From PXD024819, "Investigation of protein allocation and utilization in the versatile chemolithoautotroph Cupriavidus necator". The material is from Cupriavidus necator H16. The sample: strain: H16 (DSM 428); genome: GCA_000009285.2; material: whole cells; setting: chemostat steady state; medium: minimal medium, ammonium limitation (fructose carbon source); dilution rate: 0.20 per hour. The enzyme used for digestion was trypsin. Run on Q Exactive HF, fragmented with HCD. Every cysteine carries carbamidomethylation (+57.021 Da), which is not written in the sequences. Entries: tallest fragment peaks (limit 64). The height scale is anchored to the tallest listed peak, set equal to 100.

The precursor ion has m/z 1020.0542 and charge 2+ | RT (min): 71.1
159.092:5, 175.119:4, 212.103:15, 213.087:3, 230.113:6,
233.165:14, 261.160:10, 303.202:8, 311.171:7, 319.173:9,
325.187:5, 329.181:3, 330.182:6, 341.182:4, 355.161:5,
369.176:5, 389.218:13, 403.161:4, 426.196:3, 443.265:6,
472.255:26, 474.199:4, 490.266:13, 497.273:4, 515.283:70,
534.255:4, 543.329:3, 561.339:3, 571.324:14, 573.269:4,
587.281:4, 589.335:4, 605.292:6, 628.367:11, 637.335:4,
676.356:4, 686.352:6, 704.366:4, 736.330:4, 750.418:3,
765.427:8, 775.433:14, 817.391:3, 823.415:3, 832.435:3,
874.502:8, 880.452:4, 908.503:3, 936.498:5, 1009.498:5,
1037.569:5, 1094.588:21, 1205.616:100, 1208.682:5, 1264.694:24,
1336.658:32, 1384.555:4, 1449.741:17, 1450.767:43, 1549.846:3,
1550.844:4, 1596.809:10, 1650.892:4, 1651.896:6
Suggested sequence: FIQTVWGLGYVFIPDGVK [99%]
PTMs: none; Elemental formula: C101H147N21O24; Intensity explained: 52%; Backbone bonds with an ion: 12 of 17; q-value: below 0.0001; Protein match: Response regulator, OmpR-family (ompR, Q0KBM3); Position in protein: 223-240
Annotation: 159.09 Imm-W; 212.10 QT-H2O internal; 213.09 PD internal; 230.11 QT internal; 233.17 a2; 261.16 b2; 303.20 y3; 311.17 QTV-H2O internal; 329.18 QTV internal; 369.18 PDGV internal; 389.22 b3; 472.26 b4-H2O; 490.27 b4; 497.27 y5-H2O; 515.28 y5; 561.34 a5; 571.32 b5-H2O; 589.34 b5; 628.37 y6; 775.43 y7; 832.44 b7; 874.50 y8; 1037.57 y9; 1094.59 y10; 1450.77 y13; 1549.85 y14; 1550.84 y14+i; 1650.89 y15; 1651.90 y15+i